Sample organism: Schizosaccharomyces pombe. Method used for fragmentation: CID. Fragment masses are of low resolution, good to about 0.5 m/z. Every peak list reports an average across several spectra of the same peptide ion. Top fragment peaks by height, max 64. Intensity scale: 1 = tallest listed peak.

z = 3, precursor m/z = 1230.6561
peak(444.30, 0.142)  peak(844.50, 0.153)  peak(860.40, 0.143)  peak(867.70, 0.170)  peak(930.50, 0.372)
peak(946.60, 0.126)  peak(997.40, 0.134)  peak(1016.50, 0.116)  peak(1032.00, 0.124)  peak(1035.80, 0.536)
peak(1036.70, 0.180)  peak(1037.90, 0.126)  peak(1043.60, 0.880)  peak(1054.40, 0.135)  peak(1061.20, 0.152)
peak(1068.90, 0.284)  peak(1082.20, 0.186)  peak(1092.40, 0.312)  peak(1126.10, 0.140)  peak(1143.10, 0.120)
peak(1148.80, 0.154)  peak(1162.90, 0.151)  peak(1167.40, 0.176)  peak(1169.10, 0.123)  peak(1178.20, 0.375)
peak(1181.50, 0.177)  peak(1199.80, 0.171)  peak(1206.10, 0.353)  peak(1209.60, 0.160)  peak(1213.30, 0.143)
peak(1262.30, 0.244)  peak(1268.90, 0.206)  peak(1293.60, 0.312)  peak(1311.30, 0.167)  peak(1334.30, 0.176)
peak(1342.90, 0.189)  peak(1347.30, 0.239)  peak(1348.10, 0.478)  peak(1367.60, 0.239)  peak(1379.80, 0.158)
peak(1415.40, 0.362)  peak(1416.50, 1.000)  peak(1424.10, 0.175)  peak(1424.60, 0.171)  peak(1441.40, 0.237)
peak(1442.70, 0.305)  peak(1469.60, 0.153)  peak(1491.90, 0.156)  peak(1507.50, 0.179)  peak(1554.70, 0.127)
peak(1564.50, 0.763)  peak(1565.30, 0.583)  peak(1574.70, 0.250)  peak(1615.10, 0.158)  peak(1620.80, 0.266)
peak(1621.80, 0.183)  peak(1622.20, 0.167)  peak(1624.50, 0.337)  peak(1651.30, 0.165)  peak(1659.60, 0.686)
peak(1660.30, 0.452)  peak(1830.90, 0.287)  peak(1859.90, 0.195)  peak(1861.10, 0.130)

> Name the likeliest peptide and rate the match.
GFNEDPTVHGIIVQLPLPAHINEQIITEAVAPEK
Match probability: 0.99

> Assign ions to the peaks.
444.30 y4, 844.50 y8, 860.40 b8, 930.50 y17^2, 997.40 b9, 1035.80 y19^2, 1043.60 y29^3, 1054.40 b10, 1068.90 b20^2, 1092.40 y20^2, 1162.90 y32^3, 1167.40 b11, 1206.10 y22^2, 1262.30 y23^2, 1347.30 y25^2, 1367.60 b25^2, 1379.80 b13, 1424.10 b26^2, 1424.60 y13-NH3, 1507.50 b14 or y28-NH3^2, 1554.70 y14, 1564.50 y29^2, 1574.70 b29^2, 1620.80 b15, 1622.20 y30^2, 1659.60 b31^2, 1830.90 b17, 1859.90 y17, 1861.10 y17 iso1

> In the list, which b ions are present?
b8, b9, b10, b11, b13, b15, b17, b20, b25, b26, b29 and b31.

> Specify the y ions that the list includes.
y4, y8, y14, y17, y19, y20, y22, y23, y25, y29, y30 and y32.

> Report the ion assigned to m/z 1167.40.
The signal at m/z 1167.40 is annotated b11: the first 11 residues (GFNEDPTVHGI), charge 1+.